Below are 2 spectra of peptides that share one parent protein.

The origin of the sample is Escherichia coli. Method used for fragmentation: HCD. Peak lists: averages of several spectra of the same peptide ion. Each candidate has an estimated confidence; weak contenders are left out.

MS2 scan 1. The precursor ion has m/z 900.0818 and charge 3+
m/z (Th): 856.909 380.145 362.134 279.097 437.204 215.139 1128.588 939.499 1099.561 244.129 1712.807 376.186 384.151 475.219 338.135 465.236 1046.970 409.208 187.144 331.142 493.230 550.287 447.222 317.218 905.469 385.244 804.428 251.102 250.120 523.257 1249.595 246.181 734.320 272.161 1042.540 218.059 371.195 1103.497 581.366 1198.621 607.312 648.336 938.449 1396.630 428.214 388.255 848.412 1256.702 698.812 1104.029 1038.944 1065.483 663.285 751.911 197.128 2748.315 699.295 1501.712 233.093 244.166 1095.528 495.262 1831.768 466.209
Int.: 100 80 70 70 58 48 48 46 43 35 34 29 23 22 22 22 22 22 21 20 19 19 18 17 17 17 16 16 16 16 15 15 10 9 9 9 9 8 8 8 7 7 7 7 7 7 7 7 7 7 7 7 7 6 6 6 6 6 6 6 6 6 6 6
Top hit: YDTIICNYPNGDMVGHTGVMEAAVK (99%)
Peak annotations: 187.144 internal TI-CO, 197.128 internal TI-H2O, 215.139 internal TI, 218.059 internal CN, 246.181 y2, 251.102 a2, 279.097 b2, 317.218 y3, 331.142 internal ICN, 362.134 b3-H2O, 371.195 internal EAAV, 380.145 b3, 384.151 internal PNGD, 388.255 y4, 465.236 a4, 475.219 b4-H2O, 493.230 b4, 550.287 y11++, 648.336 y6, 804.428 y8, 856.909 y17++, 905.469 y9, 938.449 y18++, 1042.540 y10, 1046.970 y20++, 1065.483 b9-H2O, 1099.561 y11, 1103.497 y21++, 1198.621 y12, 1501.712 y15, 1712.807 y17

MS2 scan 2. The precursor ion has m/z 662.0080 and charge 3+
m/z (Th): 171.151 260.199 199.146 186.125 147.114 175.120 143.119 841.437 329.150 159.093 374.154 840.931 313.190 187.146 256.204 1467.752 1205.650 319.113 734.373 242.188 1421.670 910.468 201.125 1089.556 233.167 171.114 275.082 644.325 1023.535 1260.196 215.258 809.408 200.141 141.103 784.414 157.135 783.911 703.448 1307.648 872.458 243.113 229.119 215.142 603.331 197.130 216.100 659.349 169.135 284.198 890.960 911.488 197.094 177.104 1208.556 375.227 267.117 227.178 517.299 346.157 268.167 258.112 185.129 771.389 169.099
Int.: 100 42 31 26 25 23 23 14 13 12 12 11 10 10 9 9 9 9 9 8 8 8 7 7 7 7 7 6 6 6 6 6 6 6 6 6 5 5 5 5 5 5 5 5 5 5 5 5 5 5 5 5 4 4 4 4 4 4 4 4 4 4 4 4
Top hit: VVNVDFVM[+57.0215]LTEYAADIK (90%); alternatively VVNVD[+57.0215]FVMLTEYAADIK (5%)
The site of the modification is ambiguous.
Peak annotations, assuming the first: 147.114 y1, 171.151 a2, 199.146 b2, 242.188 y2-H2O, 258.112 internal AAD, 260.199 y2, 313.190 b3, 329.150 internal NVD, 375.227 y3, 517.299 y5, 809.408 y7, 910.468 y8, 1023.535 y9, 1467.752 b12

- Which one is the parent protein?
  2,3-bisphosphoglycerate-independent phosphoglycerate mutase (gpmI, P37689).

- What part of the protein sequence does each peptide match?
  VVNVDFVMLTEYAADIK (287-303), YDTIICNYPNGDMVGHTGVMEAAVK (392-416).

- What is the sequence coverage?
  42 of 514 residues, which is 8%.